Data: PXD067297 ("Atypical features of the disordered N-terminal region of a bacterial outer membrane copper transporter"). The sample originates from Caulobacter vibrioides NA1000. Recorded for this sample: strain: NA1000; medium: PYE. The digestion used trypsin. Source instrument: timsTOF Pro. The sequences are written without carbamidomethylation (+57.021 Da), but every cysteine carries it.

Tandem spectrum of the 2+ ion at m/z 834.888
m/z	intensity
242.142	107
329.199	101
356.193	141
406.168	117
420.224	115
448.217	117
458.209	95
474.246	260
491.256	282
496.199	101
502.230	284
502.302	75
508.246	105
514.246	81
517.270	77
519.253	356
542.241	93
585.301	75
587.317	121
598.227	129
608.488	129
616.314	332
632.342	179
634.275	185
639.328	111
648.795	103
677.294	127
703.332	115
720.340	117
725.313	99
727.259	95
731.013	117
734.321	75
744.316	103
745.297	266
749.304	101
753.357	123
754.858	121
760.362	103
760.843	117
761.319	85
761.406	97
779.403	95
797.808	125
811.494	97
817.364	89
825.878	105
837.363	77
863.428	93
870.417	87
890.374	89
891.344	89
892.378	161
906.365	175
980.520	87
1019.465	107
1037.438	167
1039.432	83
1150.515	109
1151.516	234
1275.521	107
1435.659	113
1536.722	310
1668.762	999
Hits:
* LAGNYLFEQHDFTN, probability 0.99
Modified residues: none | Chemical formula: C76H105N19O24 | Protein: TonB-dependent outer membrane receptor ChvT (chvT, A0A0H3CCA6) | Residues: 948-961 | Organism: Caulobacter vibrioides | Observed mass: 1667.761 Da | Peptide ends: one end was not made by the enzyme
Peak assignments:
b4 356.19
AGNY internal 406.17
GNYL internal 448.22
y4 496.20
b5-NH3 502.23
b5 519.25
b6 632.34
y12-NH3²⁺ 734.32
y6 761.32
b7-H2O 761.41
b7 779.40
prec-H2O²⁺ 825.88
y7 890.37
b9-NH3 1019.47
y8 1037.44
y9 1150.52
b12 1435.66
b13 1536.72
prec 1668.76